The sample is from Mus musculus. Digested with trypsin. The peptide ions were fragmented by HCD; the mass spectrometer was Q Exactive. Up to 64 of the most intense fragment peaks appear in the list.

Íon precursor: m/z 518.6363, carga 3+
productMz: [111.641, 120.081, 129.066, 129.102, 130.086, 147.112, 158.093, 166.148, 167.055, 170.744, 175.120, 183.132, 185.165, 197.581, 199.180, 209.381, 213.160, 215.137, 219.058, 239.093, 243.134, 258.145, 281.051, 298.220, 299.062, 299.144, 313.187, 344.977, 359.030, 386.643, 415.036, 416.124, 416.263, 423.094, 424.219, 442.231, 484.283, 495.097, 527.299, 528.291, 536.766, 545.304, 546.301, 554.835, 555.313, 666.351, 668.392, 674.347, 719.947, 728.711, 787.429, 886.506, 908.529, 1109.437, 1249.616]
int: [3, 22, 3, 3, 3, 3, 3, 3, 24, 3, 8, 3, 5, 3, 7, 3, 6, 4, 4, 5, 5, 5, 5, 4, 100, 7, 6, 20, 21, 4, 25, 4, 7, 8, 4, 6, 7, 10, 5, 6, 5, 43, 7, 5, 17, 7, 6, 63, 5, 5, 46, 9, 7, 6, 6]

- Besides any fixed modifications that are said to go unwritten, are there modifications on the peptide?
  No, nothing to report.

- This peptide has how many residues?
  Residue count: 13.

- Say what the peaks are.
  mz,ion
175.12,y1 +R
416.26,y3 +QL
545.30,y4 +E
674.35,y5 +E
787.43,y6 +I
886.51,y7 +V
484.28,b4
555.31,b5 +A
668.39,b6 +L
158.09,y1-NH3
527.30,y4-H2O
199.18,a2
313.19,QAL internal
442.23,LEQA internal

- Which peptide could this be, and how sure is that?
  LLEQALVIEEQLR (99%)

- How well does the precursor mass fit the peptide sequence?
  theoretical_mz=518.6348; error=+3.0 ppm.